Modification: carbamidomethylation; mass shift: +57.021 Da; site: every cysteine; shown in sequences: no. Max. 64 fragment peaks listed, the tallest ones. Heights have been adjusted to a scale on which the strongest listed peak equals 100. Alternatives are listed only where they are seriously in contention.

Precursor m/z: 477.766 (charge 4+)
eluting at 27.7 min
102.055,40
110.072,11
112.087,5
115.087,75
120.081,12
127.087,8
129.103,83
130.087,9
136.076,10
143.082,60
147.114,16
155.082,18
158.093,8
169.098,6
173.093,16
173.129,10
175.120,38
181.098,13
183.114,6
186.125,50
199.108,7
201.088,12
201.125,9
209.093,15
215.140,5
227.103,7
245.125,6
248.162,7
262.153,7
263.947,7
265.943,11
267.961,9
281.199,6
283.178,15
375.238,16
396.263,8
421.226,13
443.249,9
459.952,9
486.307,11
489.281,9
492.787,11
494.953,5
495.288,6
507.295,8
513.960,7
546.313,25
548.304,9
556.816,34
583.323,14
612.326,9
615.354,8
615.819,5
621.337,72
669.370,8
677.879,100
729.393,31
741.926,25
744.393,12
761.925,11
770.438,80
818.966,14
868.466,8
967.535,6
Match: AAEPGKLEQVRPQELSR
Confidence: 99%
Modifications: none
Theoretical neutral mass: 1907.0225 Da
Backbone bonds with an ion: 13 of 16
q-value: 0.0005
Protein match: Genetic suppressor element 1 (GSE1, Q14687)
Species: Homo sapiens
Measured neutral mass: 1907.035 Da
Interpreted peaks: 102.055 -> E immonium; 112.087 -> R-NH3 immonium; 115.087 -> a2; 127.087 -> internal-PG-CO; 143.082 -> b2; 155.082 -> internal-PG; 158.093 -> y1-NH3; 173.093 -> internal-AE-CO; 173.129 -> internal-LS-CO; 175.120 -> y1; 183.114 -> internal-LS-H2O; 186.125 -> internal-GK; 199.108 -> internal-EP-CO; 201.088 -> internal-AE; 201.125 -> internal-LS; 209.093 -> internal-EP-H2O; 227.103 -> internal-EP; 245.125 -> y2-NH3; 262.153 -> y2; 283.178 -> internal-PGK; 375.238 -> y3; 396.263 -> internal-PGKL; 443.249 -> y7^2; 492.787 -> y8^2; 494.953 -> y12^3; 495.288 -> y12^3 iso1; 513.960 -> y13^3; 546.313 -> y14^3; 548.304 -> y9-NH3^2; 556.816 -> y9^2; 612.326 -> y10-H2O^2; 621.337 -> y10^2; 669.370 -> y11-NH3^2; 677.879 -> y11^2; 729.393 -> y6; 741.926 -> y12^2; 761.925 -> y13-NH3^2; 770.438 -> y13^2; 818.966 -> y14^2; 868.466 -> y7-NH3; 967.535 -> y8-NH3

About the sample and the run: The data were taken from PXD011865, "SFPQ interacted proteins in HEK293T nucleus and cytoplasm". organism=Homo sapiens. The peptides result from digestion with trypsin. Mass spectrometer: LTQ Orbitrap Elite. Fragmentation method: HCD.